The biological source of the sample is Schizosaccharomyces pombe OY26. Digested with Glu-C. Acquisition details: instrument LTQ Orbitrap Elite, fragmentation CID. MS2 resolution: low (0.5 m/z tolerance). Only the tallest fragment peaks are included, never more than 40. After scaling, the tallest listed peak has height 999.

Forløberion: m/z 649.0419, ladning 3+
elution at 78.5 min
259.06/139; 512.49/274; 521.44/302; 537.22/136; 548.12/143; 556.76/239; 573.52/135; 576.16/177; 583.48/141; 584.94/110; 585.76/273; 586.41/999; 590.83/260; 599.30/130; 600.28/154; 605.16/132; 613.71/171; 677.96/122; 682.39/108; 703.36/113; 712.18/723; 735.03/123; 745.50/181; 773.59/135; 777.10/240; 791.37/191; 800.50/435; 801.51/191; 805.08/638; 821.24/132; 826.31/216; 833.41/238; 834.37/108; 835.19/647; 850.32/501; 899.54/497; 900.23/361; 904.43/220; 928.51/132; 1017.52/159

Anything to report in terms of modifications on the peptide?
No reportable modification.

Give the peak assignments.
259.06: y2-H2O, 512.49: b9-H2O++, 521.44: b9++, 556.76: b10++, 573.52: y10++, 600.28: y16+++ or b16+++, 703.36: y6-NH3, 735.03: b13++, 800.50: b7 or y14++, 833.41: y7, 834.37: y7 M+1, 835.19: b15++, 850.32: y15++, 899.54: y16++ or b16++, 904.43: y8, 928.51: b8, 1017.52: y9

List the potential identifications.
FVVQRAVKLAIKDSIEE
Certainty: almost certain, 99%

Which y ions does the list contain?
y7, y8, y9, y10 and y15.

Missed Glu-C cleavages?
Number missed: 1, directly after E16.

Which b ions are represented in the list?
b8, b9, b10, b13 and b15.